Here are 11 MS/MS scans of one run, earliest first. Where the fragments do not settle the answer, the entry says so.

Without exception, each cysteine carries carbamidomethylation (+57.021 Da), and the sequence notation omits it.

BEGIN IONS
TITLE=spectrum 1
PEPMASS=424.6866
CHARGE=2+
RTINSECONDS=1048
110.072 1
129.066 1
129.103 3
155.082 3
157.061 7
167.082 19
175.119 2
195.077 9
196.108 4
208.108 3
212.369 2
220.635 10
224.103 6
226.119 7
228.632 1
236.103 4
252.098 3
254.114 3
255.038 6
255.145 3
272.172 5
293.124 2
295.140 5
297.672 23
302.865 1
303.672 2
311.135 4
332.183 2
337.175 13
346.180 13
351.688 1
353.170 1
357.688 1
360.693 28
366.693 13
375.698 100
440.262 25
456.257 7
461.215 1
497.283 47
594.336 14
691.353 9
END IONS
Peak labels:
m/z 175.119: y1 +R
m/z 272.172: y2 +P
m/z 440.262: y4 +PA
m/z 220.635: y4²⁺
m/z 497.283: y5 +G
m/z 594.336: y6 +P
m/z 297.672: y6²⁺
m/z 255.038: b2 +SS[Phospho]
m/z 255.145: y2-NH3
m/z 332.183: y7-H3PO4²⁺
m/z 157.061: b2-H3PO4
m/z 254.114: b3-H3PO4
m/z 311.135: b4-H3PO4
m/z 375.698: parent-H3PO4²⁺
m/z 155.082: int(PG)
m/z 226.119: int(GPA)
Ranked matches: {"SS[Phospho]PGPAPR": "good", "S[Phospho]SPGPAPR": "speculative"}
Localization is not certain.

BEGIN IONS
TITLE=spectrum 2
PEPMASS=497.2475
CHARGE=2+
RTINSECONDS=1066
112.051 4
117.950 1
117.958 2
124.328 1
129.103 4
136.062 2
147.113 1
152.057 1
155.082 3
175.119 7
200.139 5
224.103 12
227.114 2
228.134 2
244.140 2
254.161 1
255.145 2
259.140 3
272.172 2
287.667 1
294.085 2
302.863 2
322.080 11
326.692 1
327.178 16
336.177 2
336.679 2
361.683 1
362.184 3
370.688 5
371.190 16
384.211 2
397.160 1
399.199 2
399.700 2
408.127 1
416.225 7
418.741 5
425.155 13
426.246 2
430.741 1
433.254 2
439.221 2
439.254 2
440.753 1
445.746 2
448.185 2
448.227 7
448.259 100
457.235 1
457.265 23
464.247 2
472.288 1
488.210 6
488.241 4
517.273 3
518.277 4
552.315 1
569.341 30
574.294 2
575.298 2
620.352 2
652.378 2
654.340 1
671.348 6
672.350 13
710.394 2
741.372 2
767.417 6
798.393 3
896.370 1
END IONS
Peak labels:
m/z 175.119: y1 +R
m/z 472.288: y4 +PVT
m/z 569.341: y5 +P
m/z 244.140: b2 +SR
m/z 425.155: b3 +T[Phospho]
m/z 259.140: y2-NH3
m/z 228.134: y4-NH3²⁺
m/z 552.315: y5-NH3
m/z 652.378: y6-H3PO4
m/z 326.692: y6-H3PO4²⁺
m/z 227.114: b2-NH3
m/z 327.178: b3-H3PO4
m/z 408.127: b3-NH3
m/z 620.352: b6-H3PO4
m/z 397.160: a3
m/z 448.259: parent-H3PO4²⁺
m/z 488.241: parent-H2O²⁺
Ranked matches: {"SRT[Phospho]PPVTR": "firm"}

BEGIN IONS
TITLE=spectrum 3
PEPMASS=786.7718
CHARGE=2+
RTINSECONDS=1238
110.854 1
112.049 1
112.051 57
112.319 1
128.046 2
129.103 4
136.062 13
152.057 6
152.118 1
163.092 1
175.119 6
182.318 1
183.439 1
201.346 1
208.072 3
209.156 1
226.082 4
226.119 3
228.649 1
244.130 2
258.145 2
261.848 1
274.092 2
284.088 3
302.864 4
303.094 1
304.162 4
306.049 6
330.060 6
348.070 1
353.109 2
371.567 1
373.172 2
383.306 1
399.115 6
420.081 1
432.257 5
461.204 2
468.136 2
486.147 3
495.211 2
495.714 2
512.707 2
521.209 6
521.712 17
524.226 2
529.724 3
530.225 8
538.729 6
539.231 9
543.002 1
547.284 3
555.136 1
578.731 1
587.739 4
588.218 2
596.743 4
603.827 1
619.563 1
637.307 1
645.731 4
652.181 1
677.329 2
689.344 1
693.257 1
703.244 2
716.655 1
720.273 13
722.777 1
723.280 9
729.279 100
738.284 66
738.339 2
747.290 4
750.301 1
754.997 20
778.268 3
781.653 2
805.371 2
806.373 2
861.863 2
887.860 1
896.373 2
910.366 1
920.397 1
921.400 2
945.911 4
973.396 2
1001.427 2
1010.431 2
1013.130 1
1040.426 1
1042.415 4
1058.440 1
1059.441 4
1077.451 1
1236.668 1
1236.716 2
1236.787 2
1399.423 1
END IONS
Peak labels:
m/z 175.119: y1 +R
m/z 304.162: y2 +E
m/z 432.257: y3 +K
m/z 547.284: y4 +D
m/z 805.371: y6 +EE
m/z 920.397: y7 +D
m/z 284.088: b3 +[Gln->pyro-Glu]-QGD
m/z 399.115: b4 +D
m/z 486.147: b5 +S
m/z 495.211: y8-H3PO4²⁺
m/z 538.729: y9-H3PO4²⁺
m/z 468.136: b5-H2O
m/z 495.714: y8-H3PO4²⁺ 13C
Ranked matches: {"[Gln->pyro-Glu]-QGDDSS[Phospho]DEEDKER": "good"}

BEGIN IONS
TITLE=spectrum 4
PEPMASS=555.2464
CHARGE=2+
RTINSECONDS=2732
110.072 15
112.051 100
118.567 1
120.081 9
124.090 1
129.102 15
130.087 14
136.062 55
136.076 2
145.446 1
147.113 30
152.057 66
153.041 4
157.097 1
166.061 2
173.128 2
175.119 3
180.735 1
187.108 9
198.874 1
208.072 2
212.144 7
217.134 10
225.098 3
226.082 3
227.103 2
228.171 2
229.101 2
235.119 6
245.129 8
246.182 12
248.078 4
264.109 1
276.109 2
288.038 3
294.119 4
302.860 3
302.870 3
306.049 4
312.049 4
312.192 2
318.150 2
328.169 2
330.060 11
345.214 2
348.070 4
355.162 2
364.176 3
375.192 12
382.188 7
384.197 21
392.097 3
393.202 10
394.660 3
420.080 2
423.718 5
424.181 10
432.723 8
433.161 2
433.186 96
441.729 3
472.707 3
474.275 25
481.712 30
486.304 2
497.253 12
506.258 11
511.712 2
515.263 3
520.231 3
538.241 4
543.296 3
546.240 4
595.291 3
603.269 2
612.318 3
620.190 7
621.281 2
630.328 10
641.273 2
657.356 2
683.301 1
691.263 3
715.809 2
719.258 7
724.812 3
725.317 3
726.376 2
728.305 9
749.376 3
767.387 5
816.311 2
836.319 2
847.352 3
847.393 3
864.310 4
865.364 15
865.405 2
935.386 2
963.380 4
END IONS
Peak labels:
m/z 147.113: y1 +K
m/z 246.182: y2 +V
m/z 474.275: y4 +PM
m/z 641.273: y5 +S[Phospho]
m/z 728.305: y6 +S
m/z 865.364: y7 +H
m/z 433.186: y7²⁺
m/z 481.712: y8²⁺ +P
m/z 245.129: b2 +FP
m/z 382.188: b3 +H
m/z 864.310: b7
m/z 963.380: b8 +V
m/z 129.102: y1-H2O
m/z 130.087: y1-NH3
m/z 228.171: y2-H2O
m/z 543.296: y5-H3PO4
m/z 630.328: y6-H3PO4
m/z 767.387: y7-H3PO4
m/z 847.352: y7-H2O
m/z 384.197: y7-H3PO4²⁺
m/z 424.181: y7-H2O²⁺
m/z 432.723: y8-H3PO4²⁺
m/z 472.707: y8-H2O²⁺
m/z 364.176: b3-H2O
m/z 538.241: b5-H3PO4
m/z 318.150: b6-H3PO4²⁺
m/z 865.405: b8-H3PO4
m/z 217.134: a2
m/z 836.319: a7
m/z 935.386: a8
m/z 506.258: parent-H3PO4²⁺
m/z 546.240: parent-H2O²⁺
m/z 225.098: int(HS)
m/z 229.101: int(PM)
m/z 235.119: int(PH)
m/z 328.169: int(PMV)
m/z 392.097: int(HSS[Phospho])
m/z 110.072: H immonium
m/z 120.081: F immonium
Ranked matches: {"FPHSS[Phospho]PMVK": "good"}

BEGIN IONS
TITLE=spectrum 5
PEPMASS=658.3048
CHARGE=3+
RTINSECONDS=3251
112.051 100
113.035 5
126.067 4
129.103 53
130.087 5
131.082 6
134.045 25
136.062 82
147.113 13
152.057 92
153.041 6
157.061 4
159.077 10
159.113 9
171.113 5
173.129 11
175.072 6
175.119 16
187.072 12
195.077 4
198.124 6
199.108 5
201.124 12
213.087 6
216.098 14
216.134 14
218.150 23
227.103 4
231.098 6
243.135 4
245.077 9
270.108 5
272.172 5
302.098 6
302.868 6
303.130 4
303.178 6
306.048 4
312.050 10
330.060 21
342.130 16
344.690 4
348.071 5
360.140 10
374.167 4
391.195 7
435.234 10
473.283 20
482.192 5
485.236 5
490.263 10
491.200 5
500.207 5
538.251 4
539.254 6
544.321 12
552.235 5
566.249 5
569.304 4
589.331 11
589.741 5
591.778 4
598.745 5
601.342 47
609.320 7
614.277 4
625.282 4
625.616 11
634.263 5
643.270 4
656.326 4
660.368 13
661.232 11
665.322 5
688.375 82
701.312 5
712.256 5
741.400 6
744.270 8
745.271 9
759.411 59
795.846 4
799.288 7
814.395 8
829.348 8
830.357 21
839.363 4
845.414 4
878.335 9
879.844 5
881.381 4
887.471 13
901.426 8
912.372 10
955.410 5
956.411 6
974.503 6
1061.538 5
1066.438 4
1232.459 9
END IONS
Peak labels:
m/z 175.119: y1 +R
m/z 303.178: y2 +Q
m/z 473.283: y4 +GL
m/z 544.321: y5 +A
m/z 601.342: y6 +G
m/z 688.375: y7 +S
m/z 344.690: y7²⁺
m/z 759.411: y8 +A
m/z 887.471: y9 +Q
m/z 974.503: y10 +S
m/z 1061.538: y11 +S
m/z 159.077: b2 +SA
m/z 712.256: b6
m/z 799.288: b7 +S
m/z 912.372: b8 +L
m/z 500.207: b9²⁺ +S
m/z 643.270: b12²⁺ +SQA
m/z 741.400: y8-H2O
m/z 435.234: y9-H2O²⁺
m/z 485.236: b5-H3PO4
m/z 614.277: b6-H3PO4
m/z 701.312: b7-H3PO4
m/z 814.395: b8-H3PO4
m/z 901.426: b9-H3PO4
m/z 491.200: b9-H2O²⁺
m/z 598.745: b11-H2O²⁺
m/z 634.263: b12-H2O²⁺
m/z 131.082: a2
m/z 216.098: int(ASG)
m/z 303.130: int(SSQ)
m/z 374.167: int(SSQA)
Ranked matches: {"SAKS[Phospho]EESLSSQASGAGLQR": "good", "S[Phospho]AKSEESLSSQASGAGLQR": "speculative"}
Localization is not certain.

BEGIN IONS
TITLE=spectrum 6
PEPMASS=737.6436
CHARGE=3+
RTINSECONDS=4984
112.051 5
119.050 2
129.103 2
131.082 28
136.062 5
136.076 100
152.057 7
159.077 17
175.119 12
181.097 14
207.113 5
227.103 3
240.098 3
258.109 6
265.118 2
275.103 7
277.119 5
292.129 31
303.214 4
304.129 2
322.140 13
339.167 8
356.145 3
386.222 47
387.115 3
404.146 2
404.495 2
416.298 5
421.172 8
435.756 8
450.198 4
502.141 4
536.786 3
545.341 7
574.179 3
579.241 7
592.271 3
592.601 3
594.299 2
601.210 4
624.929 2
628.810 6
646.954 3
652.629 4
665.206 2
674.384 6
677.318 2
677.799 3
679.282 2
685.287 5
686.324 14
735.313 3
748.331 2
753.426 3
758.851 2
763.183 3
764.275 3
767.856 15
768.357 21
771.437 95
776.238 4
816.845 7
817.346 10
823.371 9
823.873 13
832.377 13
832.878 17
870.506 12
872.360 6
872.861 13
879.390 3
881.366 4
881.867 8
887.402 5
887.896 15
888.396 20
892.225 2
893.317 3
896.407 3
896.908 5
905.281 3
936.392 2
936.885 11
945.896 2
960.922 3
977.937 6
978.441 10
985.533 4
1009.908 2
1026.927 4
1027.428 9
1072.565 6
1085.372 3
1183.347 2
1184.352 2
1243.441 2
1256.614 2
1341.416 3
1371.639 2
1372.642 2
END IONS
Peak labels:
m/z 175.119: y1 +R
m/z 303.214: y2 +K
m/z 416.298: y3 +L
m/z 545.341: y4 +E
m/z 674.384: y5 +E
m/z 771.437: y6 +P
m/z 386.222: y6²⁺
m/z 870.506: y7 +V
m/z 435.756: y7²⁺
m/z 985.533: y8 +D
m/z 1072.565: y9 +S
m/z 536.786: y9²⁺
m/z 594.299: y10²⁺ +D
m/z 677.799: y11²⁺ +S[Phospho]
m/z 735.313: y12²⁺ +D
m/z 816.845: y13²⁺ +Y
m/z 881.366: y14²⁺ +E
m/z 1026.927: y16²⁺ +YQ
m/z 159.077: b2 +SA
m/z 322.140: b3 +Y
m/z 450.198: b4 +Q
m/z 579.241: b5 +E
m/z 1341.416: b11
m/z 753.426: y6-H2O
m/z 1256.614: y11-H3PO4
m/z 628.810: y11-H3PO4²⁺
m/z 1371.639: y12-H3PO4
m/z 686.324: y12-H3PO4²⁺
m/z 767.856: y13-H3PO4²⁺
m/z 832.377: y14-H3PO4²⁺
m/z 872.360: y14-H2O²⁺
m/z 896.407: y15-H3PO4²⁺
m/z 936.392: y15-H2O²⁺
m/z 936.885: y15-NH3²⁺
m/z 977.937: y16-H3PO4²⁺
m/z 304.129: b3-H2O
m/z 1243.441: b11-H3PO4
m/z 1009.908: b17-H2O²⁺
m/z 131.082: a2
m/z 227.103: int(PE)
m/z 240.098: int(QE-H2O)
m/z 258.109: int(QE)
m/z 292.129: int(YQ)
m/z 356.145: int(PEE)
m/z 421.172: int(YQE)
m/z 136.076: Y immonium
m/z 768.357: y13-H3PO4²⁺ 13C
m/z 817.346: y13²⁺ 13C
m/z 832.878: y14-H3PO4²⁺ 13C
m/z 872.861: y14-H2O²⁺ 13C
m/z 881.867: y14²⁺ 13C
m/z 896.908: y15-H3PO4²⁺ 13C
m/z 978.441: y16-H3PO4²⁺ 13C
m/z 1027.428: y16²⁺ 13C
m/z 1372.642: y12-H3PO4 13C
Ranked matches: {"SAYQEYDS[Phospho]DSDVPEELKR": "firm"}

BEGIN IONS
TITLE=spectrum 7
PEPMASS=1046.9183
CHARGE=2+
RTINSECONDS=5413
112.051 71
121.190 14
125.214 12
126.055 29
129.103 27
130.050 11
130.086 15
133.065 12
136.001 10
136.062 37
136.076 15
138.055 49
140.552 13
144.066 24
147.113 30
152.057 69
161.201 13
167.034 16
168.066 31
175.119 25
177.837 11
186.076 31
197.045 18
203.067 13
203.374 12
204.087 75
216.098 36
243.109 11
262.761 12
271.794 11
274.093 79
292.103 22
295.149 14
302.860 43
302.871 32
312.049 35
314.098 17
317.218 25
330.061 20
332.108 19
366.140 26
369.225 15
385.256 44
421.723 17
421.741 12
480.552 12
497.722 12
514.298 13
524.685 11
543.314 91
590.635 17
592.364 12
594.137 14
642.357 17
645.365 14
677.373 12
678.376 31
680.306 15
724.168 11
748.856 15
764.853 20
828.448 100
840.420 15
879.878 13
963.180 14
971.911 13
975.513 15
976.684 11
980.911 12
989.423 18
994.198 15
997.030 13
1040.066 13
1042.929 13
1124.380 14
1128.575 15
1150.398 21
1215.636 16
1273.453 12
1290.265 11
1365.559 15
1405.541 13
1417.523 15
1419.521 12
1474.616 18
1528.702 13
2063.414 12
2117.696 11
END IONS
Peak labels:
m/z 147.113: y1 +K
m/z 317.218: y3 +GI
m/z 543.314: y5 +PE
m/z 828.448: y8 +PST
m/z 975.513: y9 +F
m/z 203.067: b2 +DS
m/z 332.108: b3 +E
m/z 129.103: y1-H2O
m/z 130.086: y1-NH3
m/z 314.098: b3-H2O
Ranked matches: {"DSESSNDDTS[Phospho]FPSTPEGIK": "speculative", "DSES[Phospho]SNDDTSFPSTPEGIK": "speculative", "DSESSNDDT[Phospho]SFPSTPEGIK": "speculative", "DSESS[Phospho]NDDTSFPSTPEGIK": "speculative"}
Localization is not certain.

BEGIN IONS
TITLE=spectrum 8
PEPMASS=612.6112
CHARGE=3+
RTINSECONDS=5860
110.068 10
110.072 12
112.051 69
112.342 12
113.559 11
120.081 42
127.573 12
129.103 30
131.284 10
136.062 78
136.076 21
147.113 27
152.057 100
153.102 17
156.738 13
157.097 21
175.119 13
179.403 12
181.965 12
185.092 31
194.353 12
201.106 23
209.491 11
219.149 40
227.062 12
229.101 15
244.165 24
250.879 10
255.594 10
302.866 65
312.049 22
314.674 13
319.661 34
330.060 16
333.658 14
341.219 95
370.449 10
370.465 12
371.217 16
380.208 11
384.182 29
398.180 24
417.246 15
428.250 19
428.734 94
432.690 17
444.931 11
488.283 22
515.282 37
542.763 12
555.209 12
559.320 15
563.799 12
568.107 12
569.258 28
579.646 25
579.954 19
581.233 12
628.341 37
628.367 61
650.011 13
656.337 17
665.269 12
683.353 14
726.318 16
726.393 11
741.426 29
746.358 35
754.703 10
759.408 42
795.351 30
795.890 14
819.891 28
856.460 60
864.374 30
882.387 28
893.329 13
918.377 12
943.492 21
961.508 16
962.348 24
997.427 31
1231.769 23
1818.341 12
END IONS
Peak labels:
m/z 147.113: y1 +K
m/z 244.165: y2 +P
m/z 341.219: y3 +P
m/z 428.250: y4 +S
m/z 515.282: y5 +S
m/z 628.367: y6 +L
m/z 759.408: y7 +M
m/z 380.208: y7²⁺
m/z 856.460: y8 +P
m/z 428.734: y8²⁺
m/z 943.492: y9 +S
m/z 185.092: b2 +SP
m/z 893.329: b8
m/z 129.103: y1-H2O
m/z 569.258: b6-H3PO4
m/z 795.351: b8-H3PO4
m/z 882.387: b9-H3PO4
m/z 962.348: b9-H2O
m/z 157.097: a2
m/z 579.954: parent-H3PO4³⁺
Ranked matches: {"SPSDLS[Phospho]PESPMLSSPPK": "fair", "SPS[Phospho]DLSPESPMLSSPPK": "speculative", "S[Phospho]PSDLSPESPMLSSPPK": "speculative"}
Localization is not certain.

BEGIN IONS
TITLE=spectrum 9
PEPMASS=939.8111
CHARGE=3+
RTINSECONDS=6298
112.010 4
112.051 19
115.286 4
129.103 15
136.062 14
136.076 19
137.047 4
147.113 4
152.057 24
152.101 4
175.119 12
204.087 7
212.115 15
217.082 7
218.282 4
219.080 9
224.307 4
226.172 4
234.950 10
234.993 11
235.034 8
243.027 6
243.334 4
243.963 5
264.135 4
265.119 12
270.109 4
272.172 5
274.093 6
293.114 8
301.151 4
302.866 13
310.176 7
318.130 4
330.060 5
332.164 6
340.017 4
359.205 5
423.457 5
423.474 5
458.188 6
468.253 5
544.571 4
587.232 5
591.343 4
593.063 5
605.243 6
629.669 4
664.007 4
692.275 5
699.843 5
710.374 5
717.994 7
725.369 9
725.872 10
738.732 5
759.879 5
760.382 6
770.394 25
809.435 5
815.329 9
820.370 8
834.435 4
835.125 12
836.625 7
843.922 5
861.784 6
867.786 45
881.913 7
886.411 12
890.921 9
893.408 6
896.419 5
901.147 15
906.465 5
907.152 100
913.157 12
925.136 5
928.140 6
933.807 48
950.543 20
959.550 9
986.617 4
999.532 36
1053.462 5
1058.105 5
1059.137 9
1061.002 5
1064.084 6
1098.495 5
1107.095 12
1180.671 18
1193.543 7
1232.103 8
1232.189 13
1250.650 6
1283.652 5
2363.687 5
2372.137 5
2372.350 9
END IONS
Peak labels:
m/z 175.119: y1 +R
m/z 359.205: y3 +PS
m/z 1180.671: y11
m/z 999.532: y18²⁺
m/z 1107.095: y20²⁺ +SK
m/z 1250.650: y23²⁺ +GTE
m/z 867.786: y24³⁺ +T
m/z 217.082: b2 +TD
m/z 318.130: b3 +T
m/z 605.243: b6 +GTE
m/z 692.275: b7 +S
m/z 820.370: b8 +K
m/z 950.543: y18-H3PO4²⁺
m/z 1058.105: y20-H3PO4²⁺
m/z 458.188: b5-H2O
m/z 587.232: b6-H2O
m/z 770.394: b15-H3PO4²⁺
m/z 907.152: parent-H3PO4³⁺
m/z 933.807: parent-H2O³⁺
Ranked matches: {"TDTGTESKPQGVIRS[Phospho]PQGLELALPSR": "good"}

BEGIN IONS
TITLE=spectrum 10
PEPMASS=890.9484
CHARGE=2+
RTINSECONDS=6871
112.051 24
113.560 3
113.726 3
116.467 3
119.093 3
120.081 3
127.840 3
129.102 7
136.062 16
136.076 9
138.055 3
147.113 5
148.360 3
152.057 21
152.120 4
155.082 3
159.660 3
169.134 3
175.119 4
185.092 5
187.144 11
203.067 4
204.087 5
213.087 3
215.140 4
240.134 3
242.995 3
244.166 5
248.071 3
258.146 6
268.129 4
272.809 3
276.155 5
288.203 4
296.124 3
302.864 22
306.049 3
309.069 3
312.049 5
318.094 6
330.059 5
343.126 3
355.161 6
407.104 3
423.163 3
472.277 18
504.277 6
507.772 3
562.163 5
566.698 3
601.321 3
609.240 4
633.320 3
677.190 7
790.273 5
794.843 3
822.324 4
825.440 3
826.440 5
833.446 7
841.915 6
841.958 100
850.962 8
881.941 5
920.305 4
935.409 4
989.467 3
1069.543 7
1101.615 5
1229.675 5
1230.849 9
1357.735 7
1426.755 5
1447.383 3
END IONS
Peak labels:
m/z 175.119: y1 +R
m/z 288.203: y2 +L
m/z 504.277: y4 +SE
m/z 633.320: y5 +E
m/z 1101.615: y9
m/z 1229.675: y10 +Q
m/z 1357.735: y11 +Q
m/z 1426.755: y12-H3PO4
m/z 240.134: b2-NH3
m/z 841.958: parent-H3PO4²⁺
m/z 881.941: parent-H2O²⁺
Ranked matches: {"KQS[Phospho]QQLELLESELR": "firm"}

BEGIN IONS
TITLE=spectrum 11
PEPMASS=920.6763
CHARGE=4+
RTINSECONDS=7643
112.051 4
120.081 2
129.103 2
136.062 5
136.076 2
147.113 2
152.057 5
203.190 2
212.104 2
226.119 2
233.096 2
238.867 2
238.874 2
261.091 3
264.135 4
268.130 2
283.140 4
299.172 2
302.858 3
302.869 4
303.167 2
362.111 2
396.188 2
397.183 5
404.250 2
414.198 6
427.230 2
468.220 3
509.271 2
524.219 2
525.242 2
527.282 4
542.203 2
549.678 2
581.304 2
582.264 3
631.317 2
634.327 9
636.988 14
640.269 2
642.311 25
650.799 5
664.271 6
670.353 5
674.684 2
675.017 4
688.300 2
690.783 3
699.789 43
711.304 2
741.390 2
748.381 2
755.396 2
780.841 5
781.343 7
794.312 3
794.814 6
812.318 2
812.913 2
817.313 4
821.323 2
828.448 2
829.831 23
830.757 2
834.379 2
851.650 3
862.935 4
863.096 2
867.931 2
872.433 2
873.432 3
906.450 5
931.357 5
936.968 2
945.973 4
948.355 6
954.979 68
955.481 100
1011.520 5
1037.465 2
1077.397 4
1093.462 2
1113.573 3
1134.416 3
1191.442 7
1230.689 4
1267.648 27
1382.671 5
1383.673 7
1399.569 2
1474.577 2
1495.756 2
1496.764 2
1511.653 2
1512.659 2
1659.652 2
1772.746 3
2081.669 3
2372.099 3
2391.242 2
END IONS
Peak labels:
m/z 147.113: y1 +K
m/z 404.250: y4 +SGL
m/z 670.353: y6 +HE
m/z 741.390: y7 +A
m/z 872.433: y8 +M
m/z 1113.573: y11 +GAL
m/z 1267.648: y13 +PG
m/z 634.327: y13²⁺
m/z 1382.671: y14 +D
m/z 1495.756: y15 +L
m/z 748.381: y15²⁺
m/z 862.935: y17²⁺ +TQ
m/z 906.450: y18²⁺ +S
m/z 954.979: y19²⁺ +P
m/z 636.988: y19³⁺
m/z 1011.520: y20²⁺ +L
m/z 674.684: y20³⁺
m/z 261.091: b2 +ME
m/z 948.355: b8
m/z 1077.397: b9 +E
m/z 1134.416: b10 +G
m/z 1191.442: b11 +G
m/z 129.103: y1-H2O
m/z 945.973: y19-H2O²⁺
m/z 524.219: b5-H3PO4
m/z 1093.462: b11-H3PO4
m/z 233.096: a2
m/z 212.104: int(GGP)
m/z 283.140: int(PGQ)
m/z 299.172: int(NAL)
m/z 362.111: int(PPS[Phospho])
m/z 397.183: int(PGQN)
m/z 414.198: int(PSTQ)
m/z 427.230: int(QNAL)
m/z 468.220: int(PGQNA)
m/z 527.282: int(PSTQL)
m/z 581.304: int(PGQNAL)
m/z 642.311: int(PSTQLD)
m/z 675.017: y20³⁺ 13C
m/z 873.432: y8 13C
m/z 955.481: y19²⁺ 13C
m/z 1383.673: y14 13C
m/z 1496.764: y15 13C
Ranked matches: {"MEPPS[Phospho]PTQEGGPGQNALPSTQLDPGGALMAHESGLK": "good", "MEPPSPT[Phospho]QEGGPGQNALPSTQLDPGGALMAHESGLK": "speculative"}
Localization is not certain.

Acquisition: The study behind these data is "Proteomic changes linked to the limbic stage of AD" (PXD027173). Sample organism: Homo sapiens. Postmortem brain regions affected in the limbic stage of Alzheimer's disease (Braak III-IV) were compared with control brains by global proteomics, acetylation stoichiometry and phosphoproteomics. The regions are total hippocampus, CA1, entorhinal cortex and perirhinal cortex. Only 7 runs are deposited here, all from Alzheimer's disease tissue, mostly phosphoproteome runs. The sample: material: brain tissue, entorhinal cortex; clinical group: Alzheimer's disease (Braak stage III-IV); extract: Fe(III)-IMAC phosphopeptide enrichment. Protein cleavage by trypsin. Peptides were fragmented with HCD and the spectra were recorded on Q Exactive HF.